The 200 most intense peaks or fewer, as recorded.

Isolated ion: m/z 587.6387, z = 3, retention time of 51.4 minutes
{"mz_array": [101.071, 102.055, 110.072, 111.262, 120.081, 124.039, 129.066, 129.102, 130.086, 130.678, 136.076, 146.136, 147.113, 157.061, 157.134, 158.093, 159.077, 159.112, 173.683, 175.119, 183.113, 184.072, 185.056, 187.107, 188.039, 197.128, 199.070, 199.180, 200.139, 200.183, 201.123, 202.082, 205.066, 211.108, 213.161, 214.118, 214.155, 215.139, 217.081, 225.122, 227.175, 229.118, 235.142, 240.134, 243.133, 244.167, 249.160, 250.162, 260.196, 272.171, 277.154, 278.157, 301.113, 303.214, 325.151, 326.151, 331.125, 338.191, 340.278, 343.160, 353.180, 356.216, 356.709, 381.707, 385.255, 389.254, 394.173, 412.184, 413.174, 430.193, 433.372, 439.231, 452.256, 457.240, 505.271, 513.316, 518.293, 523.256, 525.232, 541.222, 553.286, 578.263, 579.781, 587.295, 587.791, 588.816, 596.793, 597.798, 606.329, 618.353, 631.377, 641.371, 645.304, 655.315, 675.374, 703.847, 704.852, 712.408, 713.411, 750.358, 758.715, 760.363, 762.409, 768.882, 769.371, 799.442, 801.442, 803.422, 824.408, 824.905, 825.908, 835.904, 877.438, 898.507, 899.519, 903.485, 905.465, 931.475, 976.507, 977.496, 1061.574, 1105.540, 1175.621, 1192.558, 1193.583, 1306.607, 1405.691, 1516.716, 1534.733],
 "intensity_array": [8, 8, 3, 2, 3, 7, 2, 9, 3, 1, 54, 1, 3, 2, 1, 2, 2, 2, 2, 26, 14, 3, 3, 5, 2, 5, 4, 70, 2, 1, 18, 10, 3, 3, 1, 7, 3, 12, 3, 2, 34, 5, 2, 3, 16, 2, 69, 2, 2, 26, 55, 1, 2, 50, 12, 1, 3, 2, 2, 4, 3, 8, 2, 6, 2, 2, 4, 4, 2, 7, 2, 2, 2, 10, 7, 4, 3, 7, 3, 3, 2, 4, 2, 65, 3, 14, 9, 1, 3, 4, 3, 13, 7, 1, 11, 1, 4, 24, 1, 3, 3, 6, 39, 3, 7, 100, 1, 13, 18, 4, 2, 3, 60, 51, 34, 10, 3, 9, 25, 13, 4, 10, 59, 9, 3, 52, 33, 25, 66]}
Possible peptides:
- ILEVNSEVDSGLSDKR: 0.99
PTMs: none | Molecular formula: C73H125N21O29 | Mass error: -0.5 ppm | Taxon: Drosophila melanogaster | Measured neutral mass: 1759.894 Da
Annotation: immonium E at 102.055; y1-NH3 at 158.093; y1 at 175.119; internal LS-H2O at 183.113; internal NS-H2O at 184.072; internal SE-H2O at 199.070; a2 at 199.180; a2 iso1 at 200.183; internal LS at 201.123; internal NS at 202.082; internal EV-H2O at 211.108; internal VN at 214.118; internal LE-CO at 215.139; internal SE at 217.081; internal LE-H2O at 225.122; b2 at 227.175; internal EV at 229.118; internal LE at 243.133; y2 at 303.214; internal EVN-H2O at 325.151; internal EVN-H2O iso1 at 326.151; internal NSE at 331.125; y6(2+) at 338.191; internal EVN at 343.160; b3 at 356.216; y7(2+) at 381.707; internal EVNS at 430.193; y4 at 505.271; y10(2+) at 553.286; y11(2+) at 596.793; y5 at 618.353; y12-NH3(2+) at 645.304; y6 at 675.374; y7 at 762.409; y15(2+) at 824.408; y15(2+) iso1 at 824.905; y8 at 877.438; y9 at 976.507; y10 at 1105.540; y11 at 1192.558; y12 at 1306.607; y13 at 1405.691; y14-H2O at 1516.716; y14 at 1534.733
Looks chimeric with: LYVSAQQIPR [z=2] - y2 at 272.171; b2 at 277.154; y3 at 385.255; y4 at 513.316; y5 at 641.371; y6 at 712.408; y7 at 799.442; y8 at 898.507; b8 at 903.485; y9 at 1061.574

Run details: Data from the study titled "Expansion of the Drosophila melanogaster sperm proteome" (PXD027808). Sample organism: Drosophila melanogaster. Recorded for this sample: strain: w1118; material: sperm from seminal vesicles; time: 7 days old; medium: cornmeal medium. Digestion: trypsin. Instrument for these spectra: Q Exactive.